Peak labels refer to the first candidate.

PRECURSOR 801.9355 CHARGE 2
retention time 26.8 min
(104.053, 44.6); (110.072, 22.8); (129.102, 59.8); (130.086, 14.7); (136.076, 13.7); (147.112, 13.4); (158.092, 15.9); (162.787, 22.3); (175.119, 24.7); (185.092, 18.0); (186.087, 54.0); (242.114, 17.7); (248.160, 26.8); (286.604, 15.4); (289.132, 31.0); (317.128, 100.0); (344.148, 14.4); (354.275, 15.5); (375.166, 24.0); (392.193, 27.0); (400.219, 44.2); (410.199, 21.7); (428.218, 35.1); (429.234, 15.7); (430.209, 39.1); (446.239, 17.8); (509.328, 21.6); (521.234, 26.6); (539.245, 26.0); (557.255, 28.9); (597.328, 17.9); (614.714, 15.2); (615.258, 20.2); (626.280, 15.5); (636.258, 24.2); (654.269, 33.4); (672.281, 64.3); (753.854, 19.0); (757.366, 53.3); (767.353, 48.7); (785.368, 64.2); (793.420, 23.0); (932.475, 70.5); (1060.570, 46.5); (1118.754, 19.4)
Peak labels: y1 +K 147.112; y2 +T 248.160; y10 932.475; y11 +K 1060.570; b2 +NA 186.087; b3 +M 317.128; b4 +L 430.209; y1-18 129.102; y1-17 130.086; a2 158.092; a3 289.132; precursor-17^2 793.420; M immonium 104.053
Shortlist:
  NAMLIKGGNANATVTK 90%
Elemental formula: C67H119N21O22S
Bonds covered: 7 of 15
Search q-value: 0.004
Source protein: Ribosome production factor 2 homolog (RPF2, Q9H7B2)
Position in protein: 32-47
Taxon: Homo sapiens
Observed mass: 1601.856 Da

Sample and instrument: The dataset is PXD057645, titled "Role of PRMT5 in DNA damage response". The specimen is from Homo sapiens. Cleavage enzyme: trypsin. MS/MS on Orbitrap Exploris 240, fragmentation by HCD.